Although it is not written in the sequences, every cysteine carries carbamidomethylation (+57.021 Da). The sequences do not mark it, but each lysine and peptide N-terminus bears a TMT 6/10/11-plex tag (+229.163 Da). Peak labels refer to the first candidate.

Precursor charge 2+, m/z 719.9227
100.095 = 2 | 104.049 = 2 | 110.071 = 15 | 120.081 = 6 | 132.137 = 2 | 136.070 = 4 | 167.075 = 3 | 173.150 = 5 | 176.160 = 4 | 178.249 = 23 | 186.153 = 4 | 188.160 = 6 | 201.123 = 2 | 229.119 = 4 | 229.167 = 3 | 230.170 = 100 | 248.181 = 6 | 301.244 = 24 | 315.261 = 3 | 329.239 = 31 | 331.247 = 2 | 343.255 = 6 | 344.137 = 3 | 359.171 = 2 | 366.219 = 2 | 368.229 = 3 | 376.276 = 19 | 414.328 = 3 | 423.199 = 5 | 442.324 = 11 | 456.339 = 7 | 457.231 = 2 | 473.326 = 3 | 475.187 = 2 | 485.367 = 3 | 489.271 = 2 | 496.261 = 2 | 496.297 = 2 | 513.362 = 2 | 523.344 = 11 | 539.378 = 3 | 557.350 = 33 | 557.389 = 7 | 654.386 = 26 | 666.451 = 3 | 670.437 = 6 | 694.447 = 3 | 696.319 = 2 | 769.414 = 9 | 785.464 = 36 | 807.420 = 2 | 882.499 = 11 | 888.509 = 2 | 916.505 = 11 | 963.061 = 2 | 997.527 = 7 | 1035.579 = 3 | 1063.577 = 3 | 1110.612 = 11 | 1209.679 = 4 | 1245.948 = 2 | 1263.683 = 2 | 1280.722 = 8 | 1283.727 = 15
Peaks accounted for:
376.28  y1 +K
523.34  y2 +F
654.39  y3 +M
769.41  y4 +D
882.50  y5 +L
997.53  y6 +D
1110.61  y7 +I
329.24  b1 +V
442.32  b2 +I
557.35  b3 +D
670.44  b4 +L
785.46  b5 +D
916.51  b6 +M
1063.58  b7 +F
301.24  a1
414.33  a2
888.51  a6
1035.58  a7
201.12  internal-ID-CO
229.12  internal-ID
457.23  internal-IDLD
475.19  internal-DLDM
120.08  immonium F
230.17  tag ion
Leading candidate: VIDLDMFK
ID confidence: 99%
Molecular formula: C61[13C]8H113N11[15N]2O17S | Monoisotopic mass: 1437.8307 Da | Mass error: +0.1 ppm | Bonds covered: 7 of 7 | Order not shown by the fragments: none

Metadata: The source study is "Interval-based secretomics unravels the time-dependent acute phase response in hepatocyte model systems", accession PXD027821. The sample analysed here came from Homo sapiens. Conditions of this sample: material: secretome (cell culture supernatant). The sample was digested using trypsin. For these measurements the instrument was Q Exactive.